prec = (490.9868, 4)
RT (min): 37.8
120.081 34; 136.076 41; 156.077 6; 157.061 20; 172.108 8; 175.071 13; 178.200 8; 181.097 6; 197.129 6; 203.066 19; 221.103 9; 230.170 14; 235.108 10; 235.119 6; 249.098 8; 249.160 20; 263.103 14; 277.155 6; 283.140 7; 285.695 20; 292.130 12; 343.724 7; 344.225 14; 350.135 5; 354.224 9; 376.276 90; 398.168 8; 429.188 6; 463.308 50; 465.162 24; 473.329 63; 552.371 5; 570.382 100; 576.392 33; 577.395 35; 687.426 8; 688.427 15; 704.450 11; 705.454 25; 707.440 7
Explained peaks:
y1 +K[TMT6plex]: 376.276
y2 +P: 473.329
y3 +P: 570.382
y3^2: 285.695
y4 +H: 707.440
y4^2: 354.224
b2 +SD: 203.066
b3 +F: 350.135
b4 +D: 465.162
y3-18: 552.371
a2: 175.071
internal DF-28: 235.108
internal HP: 235.119
internal DF: 263.103
internal PGQ: 283.140
internal YQ: 292.130
internal DPGQ: 398.168
internal YQH: 429.188
F immonium: 120.081
Y immonium: 136.076
whole tag: 230.170
Sequences that fit:
#1 SDFDPGQDTYQHPPK[TMT6plex] | firm
Modified residues: a TMT 6/10/11-plex tag on K15
Chemical formula: C84[13C]4H126N21[15N]O29
Explained intensity: 63%
Backbone bonds with an ion: 7 of 14
Protein's organism: Mus musculus

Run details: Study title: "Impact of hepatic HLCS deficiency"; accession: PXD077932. This one is from Mus musculus. Recorded for this sample: run type: fraction series; material: liver; genotype: Hlcs floxed; time: 24 h fasted; tmt mix: eGFP-injected control and iCre-injected Hlcs liver knockout; fraction: 3. Proteolysis: trypsin. Data were collected with HCD fragmentation on Orbitrap Fusion Lumos.